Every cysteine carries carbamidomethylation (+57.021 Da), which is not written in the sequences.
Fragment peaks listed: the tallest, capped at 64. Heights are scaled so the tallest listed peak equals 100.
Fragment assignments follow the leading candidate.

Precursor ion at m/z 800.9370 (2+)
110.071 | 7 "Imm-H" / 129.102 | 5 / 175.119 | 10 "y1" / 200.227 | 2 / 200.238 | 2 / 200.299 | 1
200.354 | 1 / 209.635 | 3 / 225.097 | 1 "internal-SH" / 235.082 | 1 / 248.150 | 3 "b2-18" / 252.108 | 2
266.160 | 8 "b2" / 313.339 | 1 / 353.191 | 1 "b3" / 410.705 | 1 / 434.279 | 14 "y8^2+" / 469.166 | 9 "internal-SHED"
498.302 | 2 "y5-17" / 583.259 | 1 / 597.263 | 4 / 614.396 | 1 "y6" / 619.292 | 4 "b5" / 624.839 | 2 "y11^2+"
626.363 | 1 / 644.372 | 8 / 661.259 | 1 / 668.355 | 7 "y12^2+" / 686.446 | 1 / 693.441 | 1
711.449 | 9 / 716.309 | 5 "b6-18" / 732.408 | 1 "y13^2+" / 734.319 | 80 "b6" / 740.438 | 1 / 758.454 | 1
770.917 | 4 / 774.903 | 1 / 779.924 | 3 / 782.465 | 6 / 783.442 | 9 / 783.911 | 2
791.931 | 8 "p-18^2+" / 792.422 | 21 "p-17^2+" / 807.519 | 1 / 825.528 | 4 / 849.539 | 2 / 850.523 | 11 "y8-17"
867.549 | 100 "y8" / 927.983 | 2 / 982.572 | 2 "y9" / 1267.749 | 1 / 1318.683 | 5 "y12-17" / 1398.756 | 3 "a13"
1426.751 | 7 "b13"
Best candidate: HKSHEDPRVVAAVR [0.99]
Calculated monoisotopic mass: 1599.8594 Da
Precursor mass error: +0.0 ppm
Share of listed intensity explained: 79%
Residues the ladder does not order: H4-E5, P7-R8, V9-V13

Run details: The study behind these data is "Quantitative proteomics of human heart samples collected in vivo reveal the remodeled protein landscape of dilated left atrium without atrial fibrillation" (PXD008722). The sample derives from Homo sapiens. Conditions of this sample: material: right atrium biopsy; clinical group: mitral valve regurgitation; fraction: 12. The digestion used trypsin. Fragmentation: HCD; instrument: Q Exactive.